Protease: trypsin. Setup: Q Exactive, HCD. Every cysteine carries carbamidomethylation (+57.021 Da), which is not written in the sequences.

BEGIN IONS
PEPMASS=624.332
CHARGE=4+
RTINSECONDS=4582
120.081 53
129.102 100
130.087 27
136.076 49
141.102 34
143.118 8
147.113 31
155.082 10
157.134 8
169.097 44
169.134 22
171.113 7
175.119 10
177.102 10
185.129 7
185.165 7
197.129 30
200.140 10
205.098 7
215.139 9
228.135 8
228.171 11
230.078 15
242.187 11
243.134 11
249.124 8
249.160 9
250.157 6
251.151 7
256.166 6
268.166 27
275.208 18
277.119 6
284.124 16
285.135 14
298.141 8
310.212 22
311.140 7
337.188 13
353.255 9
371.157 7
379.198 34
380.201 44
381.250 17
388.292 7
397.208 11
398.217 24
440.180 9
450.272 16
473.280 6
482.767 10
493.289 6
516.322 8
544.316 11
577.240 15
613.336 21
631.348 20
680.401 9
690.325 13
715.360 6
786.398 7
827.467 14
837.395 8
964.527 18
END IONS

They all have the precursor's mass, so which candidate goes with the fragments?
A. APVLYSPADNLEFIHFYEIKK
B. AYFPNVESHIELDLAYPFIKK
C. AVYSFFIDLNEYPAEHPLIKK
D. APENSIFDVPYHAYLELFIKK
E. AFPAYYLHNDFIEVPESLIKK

(A)
Count the b and y ions that match: 12 for A, 3 for B, 4 for C, 5 for D and 3 for E.

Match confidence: 99%
Fragment ions:
147.113  y1
275.208  y2
388.292  y3
680.401  y5
827.467  y6
964.527  y7
482.767  y7^2
169.097  b2
268.166  b3
381.250  b4
544.316  b5
631.348  b6
129.102  y1-H2O
130.087  y1-NH3
250.157  b3-H2O
613.336  b6-H2O
141.102  a2
353.255  a4
516.322  a5
284.124  internal PAD
310.212  internal PVL
371.157  internal SPAD
398.217  internal FIH
440.180  internal FYE
473.280  internal PVLY
577.240  internal HFYE
120.081  immonium F
136.076  immonium Y